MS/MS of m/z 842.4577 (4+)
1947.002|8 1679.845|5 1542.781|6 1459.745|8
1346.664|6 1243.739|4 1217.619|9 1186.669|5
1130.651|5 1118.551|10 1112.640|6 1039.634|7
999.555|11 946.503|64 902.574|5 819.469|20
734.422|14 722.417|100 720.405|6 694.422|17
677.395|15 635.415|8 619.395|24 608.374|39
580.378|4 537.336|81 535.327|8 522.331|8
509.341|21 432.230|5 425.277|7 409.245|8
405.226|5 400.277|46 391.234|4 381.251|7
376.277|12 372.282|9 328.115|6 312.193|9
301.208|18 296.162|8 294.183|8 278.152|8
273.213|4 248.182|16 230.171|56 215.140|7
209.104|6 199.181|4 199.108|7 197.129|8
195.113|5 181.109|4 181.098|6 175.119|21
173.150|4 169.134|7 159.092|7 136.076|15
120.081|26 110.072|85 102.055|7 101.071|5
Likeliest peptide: [+229.1629]-AVHANPPTLLLPVAHM[+15.9949]LEVGDPDDLAFLR (98%)
Modified residues: a TMT 6/10/11-plex tag on the N-terminus and oxidation on M16; Formula: C150[13C]4H245N38[15N]O43S; Calculated monoisotopic mass: 3365.8009 Da; Matched intensity: 88%; Backbone bonds with an ion: 16 of 28; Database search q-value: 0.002; Protein: Mannosyl-oligosaccharide glucosidase (MOGS, Q13724); Taxon: Homo sapiens; Observed mass: 3365.802 Da
Annotation:
m/z 102.055: immonium E
m/z 110.072: immonium H
m/z 120.081: immonium F
m/z 169.134: internal PV-28
m/z 175.119: y1
m/z 181.098: internal PT-18
m/z 181.109: internal HA-28
m/z 195.113: internal PP
m/z 197.129: internal PV
m/z 199.108: internal PT
m/z 209.104: internal HA
m/z 215.140: internal TL
m/z 230.171: cleaved tag
m/z 273.213: a1
m/z 278.152: internal PPT-18
m/z 294.183: internal PTL-18
m/z 296.162: internal PPT
m/z 301.208: b1
m/z 312.193: internal PTL
m/z 328.115: internal DPD
m/z 372.282: a2
m/z 381.251: internal LPVA
m/z 400.277: b2
m/z 405.226: internal PVAH
m/z 409.245: internal PPTL
m/z 425.277: internal PTLL
m/z 509.341: a3
m/z 522.331: internal PPTLL
m/z 537.336: b3
m/z 580.378: a4
m/z 608.374: b4
m/z 619.395: y5
m/z 635.415: internal PPTLLL
m/z 694.422: a5
m/z 722.417: b5
m/z 734.422: y6
m/z 819.469: b6
m/z 946.503: y8
m/z 999.555: b8-18
m/z 1112.640: b9-18
m/z 1118.551: y10
m/z 1130.651: b9
m/z 1217.619: y11
m/z 1243.739: b10
m/z 1346.664: y12
m/z 1459.745: y13
m/z 1542.781: y14-64
m/z 1679.845: y15-64
m/z 1947.002: y18-64

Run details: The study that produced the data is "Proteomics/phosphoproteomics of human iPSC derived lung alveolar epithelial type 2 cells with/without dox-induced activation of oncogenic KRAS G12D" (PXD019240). The sample under study is from Homo sapiens. Recorded for this sample: strain: iPSC line with NKX2-1 GFP and SFTPC tdTomato reporters; material: iPSC-derived alveolar epithelial type 2 cells; genotype: doxycycline-inducible KRAS G12D in AAVS1; extract: whole proteome; tmt mix: doxycycline vs vehicle. The protein sample was treated with trypsin for digestion. Spectrometer: Q Exactive HF-X. Peaks come from MaxQuant's processed lists, in which most multiply charged fragments are given as 1+.